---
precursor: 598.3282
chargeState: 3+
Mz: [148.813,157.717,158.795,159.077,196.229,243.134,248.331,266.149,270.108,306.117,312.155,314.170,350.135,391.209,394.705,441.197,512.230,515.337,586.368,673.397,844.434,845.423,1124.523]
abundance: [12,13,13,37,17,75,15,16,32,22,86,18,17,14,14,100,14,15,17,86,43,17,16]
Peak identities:
515.337: y5
586.368: y6
673.397: y7
391.209: b3
844.434: b7
Putative peptide: RAYPIQDYISAGAIVR
Assignment confidence: probable, 90%
PTMs: none | Monoisotopic mass: 1791.9632 Da | Backbone bonds with an ion: 5 of 15 | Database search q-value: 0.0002 | Protein match: Saccharopine dehydrogenase (aass-1, U4PFH6) | Species: Caenorhabditis elegans | Measured neutral mass: 1791.963 Da | Residues whose order the peaks leave open: R1-Y3, P4-D7, Y8-I9, G12-R16

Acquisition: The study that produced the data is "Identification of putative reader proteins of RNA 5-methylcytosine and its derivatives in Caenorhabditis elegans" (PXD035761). Organism: Caenorhabditis elegans. The protease here was trypsin. MS instrument: Q Exactive. Fragments with a clear isotope pattern were recalculated as singly charged ions.